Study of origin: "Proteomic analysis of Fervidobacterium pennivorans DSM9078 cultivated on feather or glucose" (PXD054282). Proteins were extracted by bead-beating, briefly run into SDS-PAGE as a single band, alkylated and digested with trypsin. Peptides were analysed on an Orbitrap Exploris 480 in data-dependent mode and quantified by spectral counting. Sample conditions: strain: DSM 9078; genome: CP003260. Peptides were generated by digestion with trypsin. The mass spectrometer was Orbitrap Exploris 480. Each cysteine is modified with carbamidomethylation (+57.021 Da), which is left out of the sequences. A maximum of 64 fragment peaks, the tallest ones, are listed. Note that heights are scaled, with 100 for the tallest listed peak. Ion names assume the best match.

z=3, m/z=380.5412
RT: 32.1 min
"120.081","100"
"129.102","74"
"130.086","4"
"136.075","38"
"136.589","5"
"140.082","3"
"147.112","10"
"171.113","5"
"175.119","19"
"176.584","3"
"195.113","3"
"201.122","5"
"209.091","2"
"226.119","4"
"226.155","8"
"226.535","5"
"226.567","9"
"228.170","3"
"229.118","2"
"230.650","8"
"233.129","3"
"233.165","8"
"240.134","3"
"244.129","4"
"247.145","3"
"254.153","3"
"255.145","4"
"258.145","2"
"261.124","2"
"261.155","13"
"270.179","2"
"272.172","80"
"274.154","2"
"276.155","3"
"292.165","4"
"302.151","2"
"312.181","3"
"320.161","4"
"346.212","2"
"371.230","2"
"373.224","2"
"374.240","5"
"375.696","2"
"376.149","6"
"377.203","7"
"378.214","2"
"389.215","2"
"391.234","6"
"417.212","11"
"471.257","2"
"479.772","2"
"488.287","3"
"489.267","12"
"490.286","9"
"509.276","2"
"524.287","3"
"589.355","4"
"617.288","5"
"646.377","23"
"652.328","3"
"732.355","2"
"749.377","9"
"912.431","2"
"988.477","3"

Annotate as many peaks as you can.
* 129.10 = y(1)-H2O
* 130.09 = y(1)-NH3
* 136.08 = immonium Y
* 147.11 = y(1)
* 228.17 = b(2)
* 244.13 = y(2)-NH3
* 261.16 = y(2)
* 373.22 = b(3)-H2O
* 374.24 = y(3)
* 376.15 = internal PYD
* 389.22 = internal KYP
* 391.23 = b(3)
* 471.26 = b(4)-NH3
* 488.29 = b(4)
* 489.27 = y(4)
* 652.33 = y(5)
* 732.36 = y(6)-NH3
* 749.38 = y(6)

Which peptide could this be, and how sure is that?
{"VKYPYDLNK": "99%"}

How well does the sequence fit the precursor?
Error in ppm: -0.4 (calculated m/z 380.5414).